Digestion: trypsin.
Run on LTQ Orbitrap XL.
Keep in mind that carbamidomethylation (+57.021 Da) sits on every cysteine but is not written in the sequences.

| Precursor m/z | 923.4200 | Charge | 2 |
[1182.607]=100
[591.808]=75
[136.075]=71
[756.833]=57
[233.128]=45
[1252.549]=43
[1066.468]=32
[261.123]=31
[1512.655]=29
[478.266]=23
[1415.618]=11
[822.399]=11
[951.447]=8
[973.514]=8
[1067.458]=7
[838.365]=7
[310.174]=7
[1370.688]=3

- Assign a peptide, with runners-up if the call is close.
  #1 IGYPYWDETENPAYK | 99%

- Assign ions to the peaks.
  y2 310.174 | y4 478.266 | y7 822.399 | y8 951.447 | y9 1066.468 | y10 1252.549 | y11 1415.618 | y12 1512.655 | y12++ 756.833 | y13++ 838.365 | internal YP-CO 233.128 | internal YP 261.123 | Y immonium 136.075

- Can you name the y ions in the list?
  y2, y4, y7, y8, y9, y10, y11, y12 and y13.

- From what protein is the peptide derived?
  L-threonine dehydratase (ilvA-II, Q88CN1), residues 486 to 500.